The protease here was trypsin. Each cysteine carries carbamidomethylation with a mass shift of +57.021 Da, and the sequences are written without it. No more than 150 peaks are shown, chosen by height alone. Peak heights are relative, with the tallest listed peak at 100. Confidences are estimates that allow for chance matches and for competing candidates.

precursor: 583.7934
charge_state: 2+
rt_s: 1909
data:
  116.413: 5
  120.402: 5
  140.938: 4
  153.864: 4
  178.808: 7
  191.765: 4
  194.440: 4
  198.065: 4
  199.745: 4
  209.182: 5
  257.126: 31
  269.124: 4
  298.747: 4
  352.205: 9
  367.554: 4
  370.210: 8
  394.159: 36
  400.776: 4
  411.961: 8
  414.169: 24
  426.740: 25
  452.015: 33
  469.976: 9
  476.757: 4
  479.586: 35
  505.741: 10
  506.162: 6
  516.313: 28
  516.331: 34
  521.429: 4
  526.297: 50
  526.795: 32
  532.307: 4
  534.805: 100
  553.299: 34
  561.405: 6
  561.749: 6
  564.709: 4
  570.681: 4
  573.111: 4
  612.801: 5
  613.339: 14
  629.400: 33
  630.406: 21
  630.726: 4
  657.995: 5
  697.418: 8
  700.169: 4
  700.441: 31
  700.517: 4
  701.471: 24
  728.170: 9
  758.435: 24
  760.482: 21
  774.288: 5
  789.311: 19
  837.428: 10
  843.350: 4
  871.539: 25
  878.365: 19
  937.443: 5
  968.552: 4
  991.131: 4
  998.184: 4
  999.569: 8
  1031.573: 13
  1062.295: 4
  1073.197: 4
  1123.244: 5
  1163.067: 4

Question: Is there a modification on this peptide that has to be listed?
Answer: Yes, the following: phosphorylation on S1.

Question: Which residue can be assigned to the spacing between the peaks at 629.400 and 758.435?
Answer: The gap is 129.035, which matches glutamate (E), residue mass 129.043.

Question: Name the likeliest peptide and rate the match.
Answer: S(+79.97)QLELQQLK
Chance of being right: 0.99

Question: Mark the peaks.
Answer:
| m/z | ion |
|---|---|
| 370.210 | internal LQQ |
| 516.313 | y4 |
| 534.805 | precursor-H3PO4(2+) |
| 553.299 | b5-H3PO4 |
| 629.400 | y5 |
| 630.406 | y5 isotope |
| 758.435 | y6 |
| 871.539 | y7 |
| 999.569 | y8 |

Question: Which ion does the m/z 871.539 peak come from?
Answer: The peak at m/z 871.539 comes from y7, that is, the last 7 residues (LELQQLK), charge 1+.

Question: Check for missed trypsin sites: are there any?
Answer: Count: 0.

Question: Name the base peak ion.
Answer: m/z 534.805 is precursor-H3PO4(2+): the whole peptide after loss of phosphoric acid.